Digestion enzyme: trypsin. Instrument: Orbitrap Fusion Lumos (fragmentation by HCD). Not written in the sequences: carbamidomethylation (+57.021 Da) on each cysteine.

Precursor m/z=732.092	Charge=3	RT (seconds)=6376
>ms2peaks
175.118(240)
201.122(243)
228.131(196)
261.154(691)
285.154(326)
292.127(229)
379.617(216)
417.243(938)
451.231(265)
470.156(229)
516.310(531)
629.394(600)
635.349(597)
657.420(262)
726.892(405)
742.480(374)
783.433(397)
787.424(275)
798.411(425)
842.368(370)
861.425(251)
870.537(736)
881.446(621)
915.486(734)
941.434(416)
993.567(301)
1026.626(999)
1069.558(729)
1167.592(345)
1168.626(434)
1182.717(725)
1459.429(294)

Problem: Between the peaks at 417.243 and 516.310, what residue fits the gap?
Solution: It works out to 99.067, which fits valine (V) (residue mass 99.068).

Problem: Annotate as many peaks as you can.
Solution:
261.154,y2
417.243,y4
516.310,y5
629.394,y6
742.480,y7
870.537,y8
1026.626,y9
1182.717,y11
451.231,b4
635.349,b6
798.411,b7
1069.558,b10
1168.626,b11
726.892,b13^2
783.433,b14^2
881.446,b8-H2O
285.154,int K[Formyl]Q

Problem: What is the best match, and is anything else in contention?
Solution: EHALLAYTLGVK[Formyl]QLIVGVNK (prob. 90%)

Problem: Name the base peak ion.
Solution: Assignment for m/z 1026.626: y9, i.e. the last 9 residues (KQLIVGVNK), charge 1+.

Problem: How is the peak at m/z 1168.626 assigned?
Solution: m/z 1168.626 corresponds to b11, i.e. the first 11 residues (EHALLAYTLGV), charge 1+.